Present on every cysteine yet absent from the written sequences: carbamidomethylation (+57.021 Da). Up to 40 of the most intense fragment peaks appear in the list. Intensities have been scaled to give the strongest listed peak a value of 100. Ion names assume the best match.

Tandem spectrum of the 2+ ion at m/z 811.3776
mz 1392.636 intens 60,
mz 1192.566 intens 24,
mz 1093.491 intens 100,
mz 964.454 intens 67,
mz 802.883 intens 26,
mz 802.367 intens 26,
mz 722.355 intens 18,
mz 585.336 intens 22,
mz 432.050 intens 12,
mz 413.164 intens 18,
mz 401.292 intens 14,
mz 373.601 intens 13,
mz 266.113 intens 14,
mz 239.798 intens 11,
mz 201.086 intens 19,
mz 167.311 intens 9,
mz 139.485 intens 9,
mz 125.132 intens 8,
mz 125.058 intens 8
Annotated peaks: 722.355: y6+ | 964.454: y8+ +NQ | 1093.491: y9+ +E | 1192.566: y10+ +V | 1392.636: y12+ +AE | 413.164: b4-NH3+ | 802.367: precursor-H2O++ | 201.086: int. AE
Assignment: QTAEVENQMTSVER 90%
Modifications: none; Chemical formula: C64H108N20O27S; Monoisotopic mass: 1620.7413 Da; Error: -0.4 ppm; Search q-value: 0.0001; Observed mass: 1620.741 Da

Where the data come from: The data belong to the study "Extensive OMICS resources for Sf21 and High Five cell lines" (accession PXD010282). Species in the dataset: Spodoptera frugiperda and Trichoplusia ni. Recorded for this sample: strain: High Five; material: cells; extract: tryptic peptides, high pH reversed-phase prefractionated; method: MaxQuant Andromeda peak list, HCD FTMS. For digestion, trypsin was used. Charge deconvolution was applied to those fragments whose charge was readable.